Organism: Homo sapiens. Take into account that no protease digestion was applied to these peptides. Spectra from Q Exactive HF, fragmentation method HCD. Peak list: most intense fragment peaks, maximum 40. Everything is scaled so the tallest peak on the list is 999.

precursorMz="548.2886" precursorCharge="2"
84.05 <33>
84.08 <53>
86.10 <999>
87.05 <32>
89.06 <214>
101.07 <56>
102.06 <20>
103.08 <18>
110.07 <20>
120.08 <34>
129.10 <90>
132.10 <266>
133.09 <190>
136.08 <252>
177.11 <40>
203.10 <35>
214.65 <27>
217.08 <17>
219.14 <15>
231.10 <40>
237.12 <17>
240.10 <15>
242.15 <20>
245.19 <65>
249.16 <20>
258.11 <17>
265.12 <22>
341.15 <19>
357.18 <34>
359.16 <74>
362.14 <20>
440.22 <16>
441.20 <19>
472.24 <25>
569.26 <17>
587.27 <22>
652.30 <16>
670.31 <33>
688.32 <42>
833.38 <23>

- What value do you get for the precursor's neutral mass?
  1094.563 Da. Working: subtract the proton mass 1.00728 from the m/z, then multiply by 2.

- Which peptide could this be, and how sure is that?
  TEQLDTYIL
Confidence: firm, 99%

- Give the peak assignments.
  immonium E-H2O at 84.05, immonium L/I at 86.10, immonium Q at 101.07, immonium E at 102.06, y1 at 132.10, immonium Y at 136.08, a2 at 203.10, int DT at 217.08, b2 at 231.10, int TY-CO at 237.12, int EQ-H2O at 240.10, int QL at 242.15, y2 at 245.19, int EQ at 258.11, int TY at 265.12, b3-H2O at 341.15, int QLD at 357.18, b3 at 359.16, b4 at 472.24, b5-H2O at 569.26, b5 at 587.27, b6-H2O at 670.31, b6 at 688.32, b7-H2O at 833.38

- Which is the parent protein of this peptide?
  Kelch-like protein 22 (KLHL22, Q53GT1), residues 168 to 176.